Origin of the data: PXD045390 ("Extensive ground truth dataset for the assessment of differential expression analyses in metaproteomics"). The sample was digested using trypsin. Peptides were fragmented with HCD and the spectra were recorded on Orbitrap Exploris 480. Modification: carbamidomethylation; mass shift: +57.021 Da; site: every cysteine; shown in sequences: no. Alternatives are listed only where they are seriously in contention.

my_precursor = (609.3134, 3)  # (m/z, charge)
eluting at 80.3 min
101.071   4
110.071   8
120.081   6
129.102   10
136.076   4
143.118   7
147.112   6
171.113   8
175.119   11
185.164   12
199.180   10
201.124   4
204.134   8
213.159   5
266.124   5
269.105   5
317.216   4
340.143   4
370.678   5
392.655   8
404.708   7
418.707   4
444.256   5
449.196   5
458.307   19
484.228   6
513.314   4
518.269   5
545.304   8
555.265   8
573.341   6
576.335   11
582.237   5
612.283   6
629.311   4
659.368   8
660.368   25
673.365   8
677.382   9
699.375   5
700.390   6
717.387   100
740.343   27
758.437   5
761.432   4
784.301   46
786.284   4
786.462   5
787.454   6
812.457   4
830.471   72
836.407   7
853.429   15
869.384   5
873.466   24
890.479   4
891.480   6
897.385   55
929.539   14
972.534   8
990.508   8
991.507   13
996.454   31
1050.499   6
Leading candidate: MHAAGNSDLVIGSDGLIR, probability 0.99
PTMs: none
Formula: C76H128N24O26S
Calculated mass: 1824.9152 Da
Explained intensity: 58%
Bonds covered: 9 of 17
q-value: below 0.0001
Measured neutral mass: 1824.918 Da
Peak assignments:
- 717.387: y7
- 830.471: y8
- 897.385: b9
- 784.301: b8
- 996.454: b10
- 660.368: y6
- 458.307: y4
- 929.539: y9
- 185.164: internal LV-CO
- 175.119: y1
- 392.655: b8 2+
- 110.071: imm H
- 171.113: internal IG
- 143.118: internal IG-CO
- 213.159: internal LV
- 449.196: b9 2+
- 269.105: b2
- 699.375: y7-H2O
- 812.457: y8-H2O
- 340.143: b3